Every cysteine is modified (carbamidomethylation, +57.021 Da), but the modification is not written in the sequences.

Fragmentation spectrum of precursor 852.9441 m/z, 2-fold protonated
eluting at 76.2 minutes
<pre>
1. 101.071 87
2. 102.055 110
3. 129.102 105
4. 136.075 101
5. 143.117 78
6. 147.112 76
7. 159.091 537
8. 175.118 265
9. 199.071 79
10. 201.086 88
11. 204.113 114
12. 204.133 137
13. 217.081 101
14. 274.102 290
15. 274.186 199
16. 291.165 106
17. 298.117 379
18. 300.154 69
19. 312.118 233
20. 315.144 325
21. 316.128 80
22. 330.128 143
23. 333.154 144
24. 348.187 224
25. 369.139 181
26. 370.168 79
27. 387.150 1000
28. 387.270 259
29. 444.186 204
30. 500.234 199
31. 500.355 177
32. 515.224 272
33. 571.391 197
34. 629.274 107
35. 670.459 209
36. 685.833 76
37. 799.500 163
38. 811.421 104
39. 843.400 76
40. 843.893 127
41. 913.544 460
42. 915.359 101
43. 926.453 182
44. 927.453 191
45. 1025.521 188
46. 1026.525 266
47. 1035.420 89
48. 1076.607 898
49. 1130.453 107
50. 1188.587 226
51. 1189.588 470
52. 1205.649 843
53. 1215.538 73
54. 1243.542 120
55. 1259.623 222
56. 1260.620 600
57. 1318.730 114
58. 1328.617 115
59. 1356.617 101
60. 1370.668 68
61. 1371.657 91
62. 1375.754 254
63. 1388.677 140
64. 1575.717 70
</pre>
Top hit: [Acetyl]-ASEGLEYNEVALLVR
How sure: firm
PTMs: acetylation on the N-terminus
Elemental formula: C75H121N19O26
Theoretical neutral mass: 1703.8730 Da
Matched intensity: 51%
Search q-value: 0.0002
Source protein: FACT complex subunit SSRP1 (LOC116293980, A0A6P8HQF6)
Protein positions: 2-16
Identified fragments:
387.150	b4
1076.607	y9
1205.649	y10
913.544	y8
274.102	SEG internal
175.118	y1
387.270	y3
1375.754	y12
312.118	b3-H2O
670.459	y6
500.234	b5
274.186	y2
571.391	y5
369.139	b4-H2O
500.355	y4
799.500	y7
330.128	b3
1318.730	y11
102.055	imm. E
629.274	b6
217.081	SE internal
136.075	imm. Y
1035.420	b9
201.086	b2
199.071	SE-H2O internal
300.154	EGL internal

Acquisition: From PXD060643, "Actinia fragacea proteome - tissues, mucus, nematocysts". The sample was taken from Actinia fragacea. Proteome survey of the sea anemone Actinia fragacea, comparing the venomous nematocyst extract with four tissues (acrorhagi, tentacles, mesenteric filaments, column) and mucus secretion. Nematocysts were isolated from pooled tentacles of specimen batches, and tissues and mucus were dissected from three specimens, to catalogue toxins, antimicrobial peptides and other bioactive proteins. Conditions of this sample: material: nematocysts; extract: SDT buffer protein extract, trypsin digest. The digesting enzyme was trypsin. Note that the instrument was Q Exactive HF.